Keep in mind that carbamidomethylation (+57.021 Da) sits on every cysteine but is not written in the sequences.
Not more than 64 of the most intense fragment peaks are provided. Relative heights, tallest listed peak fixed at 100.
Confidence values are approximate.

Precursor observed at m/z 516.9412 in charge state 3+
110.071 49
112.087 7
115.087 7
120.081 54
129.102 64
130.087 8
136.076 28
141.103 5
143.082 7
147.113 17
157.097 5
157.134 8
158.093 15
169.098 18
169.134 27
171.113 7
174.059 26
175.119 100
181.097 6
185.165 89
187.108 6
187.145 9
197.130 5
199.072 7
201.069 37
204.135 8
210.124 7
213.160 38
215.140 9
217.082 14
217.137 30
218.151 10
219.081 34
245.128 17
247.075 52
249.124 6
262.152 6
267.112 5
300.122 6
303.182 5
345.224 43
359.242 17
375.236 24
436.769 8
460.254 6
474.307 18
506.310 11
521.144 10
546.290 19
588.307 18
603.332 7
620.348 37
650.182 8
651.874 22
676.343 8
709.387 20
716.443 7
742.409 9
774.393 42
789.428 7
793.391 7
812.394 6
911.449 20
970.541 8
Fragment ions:
  175.12 y1
  262.15 y2
  375.24 y3
  474.31 y4
  716.44 y6
  436.77 y7²⁺
  651.87 y11²⁺
  709.39 y12²⁺
  247.08 b2
  158.09 y1-NH3
  245.13 y2-NH3
  970.54 y8-NH3
  219.08 a2
  112.09 immonium R-NH3
Candidate peptides:
#1 MDTTIDREIVISR: confident
Modified residues: none; Theoretical neutral mass: 1547.7977 Da; Precursor error: +2.6 ppm; Intensity explained: 27%; Backbone bonds with an ion: 8 of 12; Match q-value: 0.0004; Order taken from the database: T3-D6, E8-I9
Another precursor seems to contribute: VLEPAEHWQDGLR, 3+, precursor 517.26. Ions: b2 213.16, y3 345.22, y4 460.25, y6 774.39, y7 911.45

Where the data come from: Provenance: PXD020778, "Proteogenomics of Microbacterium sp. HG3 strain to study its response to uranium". The sample was prepared from Microbacterium sp. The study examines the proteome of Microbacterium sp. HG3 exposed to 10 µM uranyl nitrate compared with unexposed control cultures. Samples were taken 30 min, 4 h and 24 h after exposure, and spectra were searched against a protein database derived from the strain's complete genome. The sample: strain: HG3. The digestion used trypsin. The experiment used Q Exactive HF as its mass spectrometer.